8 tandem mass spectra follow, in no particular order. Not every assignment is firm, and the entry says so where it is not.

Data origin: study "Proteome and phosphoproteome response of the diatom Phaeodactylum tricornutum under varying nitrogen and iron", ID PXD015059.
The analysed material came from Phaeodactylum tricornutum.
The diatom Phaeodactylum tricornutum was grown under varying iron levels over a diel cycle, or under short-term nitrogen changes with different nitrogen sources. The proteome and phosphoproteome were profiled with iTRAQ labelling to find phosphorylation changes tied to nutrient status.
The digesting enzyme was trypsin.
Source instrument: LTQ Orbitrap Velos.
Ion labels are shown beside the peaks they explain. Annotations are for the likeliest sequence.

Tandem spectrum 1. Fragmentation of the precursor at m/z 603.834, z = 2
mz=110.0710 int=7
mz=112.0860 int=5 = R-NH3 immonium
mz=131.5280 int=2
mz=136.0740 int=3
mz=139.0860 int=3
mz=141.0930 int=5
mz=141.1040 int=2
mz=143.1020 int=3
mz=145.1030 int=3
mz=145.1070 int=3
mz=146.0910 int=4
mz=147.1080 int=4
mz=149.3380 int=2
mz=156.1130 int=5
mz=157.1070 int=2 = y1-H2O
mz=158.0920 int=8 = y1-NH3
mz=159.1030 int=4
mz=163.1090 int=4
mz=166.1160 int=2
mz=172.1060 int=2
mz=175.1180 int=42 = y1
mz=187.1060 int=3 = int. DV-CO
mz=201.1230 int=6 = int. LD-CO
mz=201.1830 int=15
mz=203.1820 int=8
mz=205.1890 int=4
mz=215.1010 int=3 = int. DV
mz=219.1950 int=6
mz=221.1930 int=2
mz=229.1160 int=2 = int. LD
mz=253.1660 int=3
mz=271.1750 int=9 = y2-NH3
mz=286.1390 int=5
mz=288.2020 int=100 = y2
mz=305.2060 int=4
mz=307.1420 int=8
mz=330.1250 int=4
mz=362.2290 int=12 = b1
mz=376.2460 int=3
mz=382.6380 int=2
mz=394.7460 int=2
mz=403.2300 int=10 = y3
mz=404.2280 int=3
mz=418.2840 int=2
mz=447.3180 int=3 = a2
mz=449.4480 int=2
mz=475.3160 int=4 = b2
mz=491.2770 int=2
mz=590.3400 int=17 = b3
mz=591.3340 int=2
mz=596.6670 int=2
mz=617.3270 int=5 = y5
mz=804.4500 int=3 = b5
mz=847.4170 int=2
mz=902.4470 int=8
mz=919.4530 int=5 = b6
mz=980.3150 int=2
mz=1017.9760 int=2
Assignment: [iTRAQ8plex]-GLDVDDIR
ID confidence: high, 99%
Calculated monoisotopic mass: 1205.6559 Da; Matched intensity: 61%; Backbone bonds with an ion: 6 of 7; From protein: RNA helicase (PHATRDRAFT_17862, B7FQS8); Taxon: Phaeodactylum tricornutum; Order not shown by the fragments: V4-D5

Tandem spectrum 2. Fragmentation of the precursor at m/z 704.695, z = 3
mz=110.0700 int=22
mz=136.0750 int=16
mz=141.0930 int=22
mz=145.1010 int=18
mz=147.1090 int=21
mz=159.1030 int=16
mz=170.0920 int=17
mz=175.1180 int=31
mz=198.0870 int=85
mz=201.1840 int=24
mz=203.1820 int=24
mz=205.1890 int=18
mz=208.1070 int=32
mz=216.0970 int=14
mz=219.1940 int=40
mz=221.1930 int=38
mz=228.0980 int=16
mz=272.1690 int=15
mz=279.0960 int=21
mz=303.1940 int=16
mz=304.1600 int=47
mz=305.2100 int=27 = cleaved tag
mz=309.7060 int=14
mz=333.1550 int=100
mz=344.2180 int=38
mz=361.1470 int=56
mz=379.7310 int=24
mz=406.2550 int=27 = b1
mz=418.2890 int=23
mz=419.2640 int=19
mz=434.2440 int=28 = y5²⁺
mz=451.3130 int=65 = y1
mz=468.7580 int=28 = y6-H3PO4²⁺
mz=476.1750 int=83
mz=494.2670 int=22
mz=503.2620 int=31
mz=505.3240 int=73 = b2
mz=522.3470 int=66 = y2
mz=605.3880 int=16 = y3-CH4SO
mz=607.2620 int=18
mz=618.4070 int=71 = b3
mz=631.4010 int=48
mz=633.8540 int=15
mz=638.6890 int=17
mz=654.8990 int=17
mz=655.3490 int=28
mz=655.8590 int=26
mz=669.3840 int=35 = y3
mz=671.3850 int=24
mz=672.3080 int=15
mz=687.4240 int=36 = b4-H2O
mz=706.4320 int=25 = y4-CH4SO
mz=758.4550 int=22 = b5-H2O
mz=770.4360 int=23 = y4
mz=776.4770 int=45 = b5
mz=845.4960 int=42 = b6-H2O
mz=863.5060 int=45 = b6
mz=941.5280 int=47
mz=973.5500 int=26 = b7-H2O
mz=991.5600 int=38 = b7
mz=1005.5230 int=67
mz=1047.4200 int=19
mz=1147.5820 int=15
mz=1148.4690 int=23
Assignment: [iTRAQ8plex]-TVLSASQSS[Phospho]PTM[Oxidation]AK[iTRAQ8plex]
ID confidence: fairly high, 95%
Competing matches: [iTRAQ8plex]-TVLSASQS[Phospho]SPTM[Oxidation]AK[iTRAQ8plex] - very low, 5%
Calculated monoisotopic mass: 2111.0795 Da; Matched intensity: 35%; Backbone bonds with an ion: 11 of 13; From protein: Uncharacterized protein (PHATRDRAFT_43228, B7FR22); Taxon: Phaeodactylum tricornutum; Order not shown by the fragments: S4-A5, S8-S9

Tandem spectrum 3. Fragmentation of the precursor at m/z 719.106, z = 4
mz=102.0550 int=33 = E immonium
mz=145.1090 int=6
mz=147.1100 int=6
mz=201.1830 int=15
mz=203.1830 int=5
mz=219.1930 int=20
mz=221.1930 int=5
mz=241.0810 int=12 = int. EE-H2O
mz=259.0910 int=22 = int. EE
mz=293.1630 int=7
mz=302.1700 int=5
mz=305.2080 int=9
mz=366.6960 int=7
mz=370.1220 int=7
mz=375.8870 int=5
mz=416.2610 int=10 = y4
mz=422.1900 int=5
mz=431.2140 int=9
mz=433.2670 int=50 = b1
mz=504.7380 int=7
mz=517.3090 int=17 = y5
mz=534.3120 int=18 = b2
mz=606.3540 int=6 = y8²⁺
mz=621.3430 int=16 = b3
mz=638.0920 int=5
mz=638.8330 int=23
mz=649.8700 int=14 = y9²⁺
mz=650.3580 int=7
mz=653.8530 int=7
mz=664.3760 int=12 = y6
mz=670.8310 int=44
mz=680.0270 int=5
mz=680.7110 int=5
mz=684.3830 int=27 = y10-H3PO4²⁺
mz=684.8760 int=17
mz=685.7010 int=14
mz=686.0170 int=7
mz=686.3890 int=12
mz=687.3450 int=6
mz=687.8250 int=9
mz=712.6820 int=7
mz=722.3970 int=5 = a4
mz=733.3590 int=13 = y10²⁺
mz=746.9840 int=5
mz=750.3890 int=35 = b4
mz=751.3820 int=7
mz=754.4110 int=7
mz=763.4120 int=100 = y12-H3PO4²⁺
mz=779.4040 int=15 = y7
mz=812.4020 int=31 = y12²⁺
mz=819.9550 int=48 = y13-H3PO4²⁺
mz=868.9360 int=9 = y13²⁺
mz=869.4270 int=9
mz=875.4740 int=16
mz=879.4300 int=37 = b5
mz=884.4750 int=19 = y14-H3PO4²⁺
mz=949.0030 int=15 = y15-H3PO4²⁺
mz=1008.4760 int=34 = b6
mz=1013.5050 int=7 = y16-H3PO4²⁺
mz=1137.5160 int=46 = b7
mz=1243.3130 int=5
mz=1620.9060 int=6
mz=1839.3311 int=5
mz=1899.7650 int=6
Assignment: [iTRAQ8plex]-QTSEEEELSAS[Phospho]SK[iTRAQ8plex]DFTGLAR
ID confidence: medium, 70%
Competing matches: [iTRAQ8plex]-QTSEEEELS[Phospho]ASSK[iTRAQ8plex]DFTGLAR - very low, 20%; [iTRAQ8plex]-QTSEEEELSASS[Phospho]K[iTRAQ8plex]DFTGLAR - very low, 10%
From protein: Uncharacterized protein (PHATR_46709, B5Y3J3); Taxon: Phaeodactylum tricornutum

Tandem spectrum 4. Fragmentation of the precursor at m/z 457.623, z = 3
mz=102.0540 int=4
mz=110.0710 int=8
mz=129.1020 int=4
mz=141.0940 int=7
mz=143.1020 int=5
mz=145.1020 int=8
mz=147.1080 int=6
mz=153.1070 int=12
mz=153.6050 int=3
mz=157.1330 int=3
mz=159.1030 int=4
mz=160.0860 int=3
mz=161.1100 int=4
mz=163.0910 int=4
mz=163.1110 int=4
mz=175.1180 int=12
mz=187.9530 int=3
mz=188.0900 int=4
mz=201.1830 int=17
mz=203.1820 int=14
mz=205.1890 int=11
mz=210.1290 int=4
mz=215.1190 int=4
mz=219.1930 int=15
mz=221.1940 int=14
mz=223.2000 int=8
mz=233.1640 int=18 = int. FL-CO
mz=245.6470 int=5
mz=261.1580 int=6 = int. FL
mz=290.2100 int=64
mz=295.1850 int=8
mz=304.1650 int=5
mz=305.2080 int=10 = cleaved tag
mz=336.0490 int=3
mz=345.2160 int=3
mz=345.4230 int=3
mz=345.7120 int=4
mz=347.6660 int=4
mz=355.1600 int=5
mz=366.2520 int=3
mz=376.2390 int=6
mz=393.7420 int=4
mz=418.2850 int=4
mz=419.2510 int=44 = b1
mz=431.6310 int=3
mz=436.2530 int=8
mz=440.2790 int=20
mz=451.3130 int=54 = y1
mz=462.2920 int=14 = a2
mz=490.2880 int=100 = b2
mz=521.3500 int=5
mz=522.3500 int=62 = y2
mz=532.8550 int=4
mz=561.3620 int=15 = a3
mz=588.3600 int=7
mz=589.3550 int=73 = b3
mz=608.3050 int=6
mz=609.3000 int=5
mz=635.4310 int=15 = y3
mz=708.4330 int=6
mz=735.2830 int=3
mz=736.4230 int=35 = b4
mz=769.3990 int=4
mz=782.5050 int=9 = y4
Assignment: [iTRAQ8plex]-NAVFLAK[iTRAQ8plex]
ID confidence: high, 99%
Calculated monoisotopic mass: 1369.8543 Da; Matched intensity: 55%; Backbone bonds with an ion: 6 of 6; From protein: Methyltransferase domain-containing protein (PHATRDRAFT_56585, B7GA15); Taxon: Phaeodactylum tricornutum; Order not shown by the fragments: none

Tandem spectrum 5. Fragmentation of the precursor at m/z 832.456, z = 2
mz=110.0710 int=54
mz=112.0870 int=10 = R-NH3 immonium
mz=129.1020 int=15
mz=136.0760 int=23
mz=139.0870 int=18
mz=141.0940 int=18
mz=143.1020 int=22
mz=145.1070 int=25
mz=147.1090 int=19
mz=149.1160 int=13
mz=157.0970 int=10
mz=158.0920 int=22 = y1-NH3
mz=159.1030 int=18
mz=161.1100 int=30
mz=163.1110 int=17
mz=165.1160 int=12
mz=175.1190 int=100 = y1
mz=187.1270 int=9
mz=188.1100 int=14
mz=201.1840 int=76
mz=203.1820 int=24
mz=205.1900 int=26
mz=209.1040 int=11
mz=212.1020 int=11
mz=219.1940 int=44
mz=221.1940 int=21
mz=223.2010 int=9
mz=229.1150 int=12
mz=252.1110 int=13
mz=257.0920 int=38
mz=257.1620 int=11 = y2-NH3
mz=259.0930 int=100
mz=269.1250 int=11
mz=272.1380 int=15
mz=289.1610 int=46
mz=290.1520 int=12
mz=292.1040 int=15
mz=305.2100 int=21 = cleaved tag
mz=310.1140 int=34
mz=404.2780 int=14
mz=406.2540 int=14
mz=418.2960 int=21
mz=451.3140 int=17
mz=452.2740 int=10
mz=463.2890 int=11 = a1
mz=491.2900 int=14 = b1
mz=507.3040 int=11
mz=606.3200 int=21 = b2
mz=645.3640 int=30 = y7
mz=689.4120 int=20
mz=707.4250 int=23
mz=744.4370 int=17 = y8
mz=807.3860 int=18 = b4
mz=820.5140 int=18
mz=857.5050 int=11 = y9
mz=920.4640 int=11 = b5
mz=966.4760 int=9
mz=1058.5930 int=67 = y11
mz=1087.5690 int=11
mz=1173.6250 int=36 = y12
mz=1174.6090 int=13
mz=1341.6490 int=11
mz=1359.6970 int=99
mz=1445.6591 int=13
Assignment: [iTRAQ8plex]-WDSNLVSGGGLVR
ID confidence: high, 99%
Calculated monoisotopic mass: 1662.8996 Da; Matched intensity: 26%; Backbone bonds with an ion: 6 of 12; From protein: Uncharacterized protein (PHATRDRAFT_49838, B7GC08); Taxon: Phaeodactylum tricornutum; Order not shown by the fragments: S3-N4, S7-V12

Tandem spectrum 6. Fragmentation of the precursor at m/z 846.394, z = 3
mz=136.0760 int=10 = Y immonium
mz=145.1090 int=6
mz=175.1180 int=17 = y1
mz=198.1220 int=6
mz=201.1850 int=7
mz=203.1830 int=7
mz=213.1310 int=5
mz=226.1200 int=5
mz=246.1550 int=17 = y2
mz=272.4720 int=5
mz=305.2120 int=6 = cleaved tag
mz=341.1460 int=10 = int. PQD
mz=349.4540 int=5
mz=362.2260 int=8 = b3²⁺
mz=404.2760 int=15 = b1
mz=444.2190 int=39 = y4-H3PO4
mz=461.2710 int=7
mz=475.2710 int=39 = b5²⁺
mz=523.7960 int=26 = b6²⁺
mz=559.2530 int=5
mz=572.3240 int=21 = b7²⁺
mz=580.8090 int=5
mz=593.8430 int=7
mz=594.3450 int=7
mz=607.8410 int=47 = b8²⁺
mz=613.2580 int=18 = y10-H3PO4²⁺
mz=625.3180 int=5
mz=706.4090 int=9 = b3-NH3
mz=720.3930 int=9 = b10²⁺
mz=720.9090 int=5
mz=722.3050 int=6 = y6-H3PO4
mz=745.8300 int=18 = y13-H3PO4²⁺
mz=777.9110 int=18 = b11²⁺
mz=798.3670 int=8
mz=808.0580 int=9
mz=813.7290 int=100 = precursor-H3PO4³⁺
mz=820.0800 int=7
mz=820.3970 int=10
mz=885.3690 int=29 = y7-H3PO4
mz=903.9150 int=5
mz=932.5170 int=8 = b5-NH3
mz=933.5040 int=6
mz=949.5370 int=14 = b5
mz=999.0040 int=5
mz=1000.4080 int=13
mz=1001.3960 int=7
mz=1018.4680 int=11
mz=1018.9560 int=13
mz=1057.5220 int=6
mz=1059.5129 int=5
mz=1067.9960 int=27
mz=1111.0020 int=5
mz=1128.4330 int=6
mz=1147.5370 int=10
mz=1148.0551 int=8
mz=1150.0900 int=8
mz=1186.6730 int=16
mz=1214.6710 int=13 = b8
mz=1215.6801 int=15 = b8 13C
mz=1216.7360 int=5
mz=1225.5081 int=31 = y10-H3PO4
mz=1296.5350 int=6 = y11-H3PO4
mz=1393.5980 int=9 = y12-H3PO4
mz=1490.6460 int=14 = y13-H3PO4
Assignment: [iTRAQ8plex]-VYRPEPPAPQDYYDES[Phospho]AR
ID confidence: high, 99%
Calculated monoisotopic mass: 2536.1578 Da; Matched intensity: 68%; Backbone bonds with an ion: 10 of 17; From protein: Transmembrane protein (PHATRDRAFT_50503, B7GEA8); Taxon: Phaeodactylum tricornutum; Order not shown by the fragments: Y2-R3, P4-E5, P9-Q10, Y12-S16

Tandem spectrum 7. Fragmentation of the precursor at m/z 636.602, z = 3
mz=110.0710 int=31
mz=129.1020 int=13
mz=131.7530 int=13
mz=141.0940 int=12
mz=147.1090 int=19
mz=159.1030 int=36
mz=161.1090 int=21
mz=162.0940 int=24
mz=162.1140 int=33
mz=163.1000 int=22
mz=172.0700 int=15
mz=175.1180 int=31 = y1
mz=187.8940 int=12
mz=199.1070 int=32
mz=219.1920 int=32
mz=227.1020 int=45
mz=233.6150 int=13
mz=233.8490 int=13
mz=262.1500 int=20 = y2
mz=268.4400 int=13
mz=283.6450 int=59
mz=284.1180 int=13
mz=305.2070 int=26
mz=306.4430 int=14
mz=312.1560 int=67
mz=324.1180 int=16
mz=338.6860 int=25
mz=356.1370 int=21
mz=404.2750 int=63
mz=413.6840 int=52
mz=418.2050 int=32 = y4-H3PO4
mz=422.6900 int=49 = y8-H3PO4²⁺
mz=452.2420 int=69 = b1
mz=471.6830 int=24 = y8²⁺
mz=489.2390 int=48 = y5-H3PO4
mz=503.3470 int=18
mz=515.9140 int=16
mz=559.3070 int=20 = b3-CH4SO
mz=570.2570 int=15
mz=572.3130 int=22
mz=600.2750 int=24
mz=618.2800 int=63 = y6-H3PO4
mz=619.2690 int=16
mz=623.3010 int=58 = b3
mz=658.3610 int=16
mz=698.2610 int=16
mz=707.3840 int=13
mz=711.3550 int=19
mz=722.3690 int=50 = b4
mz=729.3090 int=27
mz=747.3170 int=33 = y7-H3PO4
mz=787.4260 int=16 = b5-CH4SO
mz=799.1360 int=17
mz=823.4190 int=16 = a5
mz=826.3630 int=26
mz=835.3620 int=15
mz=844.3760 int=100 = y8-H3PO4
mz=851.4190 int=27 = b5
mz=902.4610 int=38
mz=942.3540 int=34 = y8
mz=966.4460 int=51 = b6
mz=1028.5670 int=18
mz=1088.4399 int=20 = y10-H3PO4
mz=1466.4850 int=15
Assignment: [iTRAQ8plex]-M[Oxidation]NGVEDPEEASS[Phospho]SR
ID confidence: low, 55%
Competing matches: [iTRAQ8plex]-M[Oxidation]NGVEDPEEAS[Phospho]SSR - very low, 35%; [iTRAQ8plex]-M[Oxidation]NGVEDPEEASSS[Phospho]R - very low, 5%
From protein: Palmitoyltransferase (PHATR_46802, B5Y3U3); Taxon: Phaeodactylum tricornutum

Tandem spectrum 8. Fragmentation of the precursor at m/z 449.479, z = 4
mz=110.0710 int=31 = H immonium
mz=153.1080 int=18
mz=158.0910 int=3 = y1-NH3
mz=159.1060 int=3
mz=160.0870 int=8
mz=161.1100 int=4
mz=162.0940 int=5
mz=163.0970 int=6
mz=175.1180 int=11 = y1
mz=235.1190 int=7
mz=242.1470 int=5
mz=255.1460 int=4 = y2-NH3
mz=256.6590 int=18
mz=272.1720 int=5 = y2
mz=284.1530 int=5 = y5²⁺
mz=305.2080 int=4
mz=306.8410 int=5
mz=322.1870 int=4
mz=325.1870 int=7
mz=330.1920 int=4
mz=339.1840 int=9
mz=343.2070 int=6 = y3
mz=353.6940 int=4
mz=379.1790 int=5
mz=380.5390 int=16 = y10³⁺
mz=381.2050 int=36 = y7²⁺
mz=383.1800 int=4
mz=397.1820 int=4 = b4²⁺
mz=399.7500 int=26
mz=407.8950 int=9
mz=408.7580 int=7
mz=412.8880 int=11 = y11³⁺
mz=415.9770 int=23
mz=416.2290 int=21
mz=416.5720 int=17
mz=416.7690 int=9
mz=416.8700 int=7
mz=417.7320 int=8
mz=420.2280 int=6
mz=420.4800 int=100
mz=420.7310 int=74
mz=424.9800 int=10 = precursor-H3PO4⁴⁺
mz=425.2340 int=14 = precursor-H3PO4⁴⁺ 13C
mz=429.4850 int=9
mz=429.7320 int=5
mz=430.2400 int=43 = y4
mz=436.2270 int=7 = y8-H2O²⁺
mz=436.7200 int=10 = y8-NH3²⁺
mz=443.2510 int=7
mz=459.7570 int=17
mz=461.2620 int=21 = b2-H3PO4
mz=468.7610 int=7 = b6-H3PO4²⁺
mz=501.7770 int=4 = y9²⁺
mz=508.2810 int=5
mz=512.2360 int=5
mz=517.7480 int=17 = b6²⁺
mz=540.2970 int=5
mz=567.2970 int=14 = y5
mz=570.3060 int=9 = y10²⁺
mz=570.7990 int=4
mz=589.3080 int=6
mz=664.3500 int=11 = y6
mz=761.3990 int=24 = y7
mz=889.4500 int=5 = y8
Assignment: [iTRAQ8plex]-SS[Phospho]PHLQPPHSAPR
ID confidence: fairly high, 85%
Competing matches: [iTRAQ8plex]-S[Phospho]SPHLQPPHSAPR - very low, 15%
Calculated monoisotopic mass: 1793.8881 Da; Matched intensity: 40%; Backbone bonds with an ion: 11 of 12; From protein: Uncharacterized protein (PTTT1_LOCUS49887, A0A8J9X8N0); Taxon: Phaeodactylum tricornutum; Order not shown by the fragments: S1-S2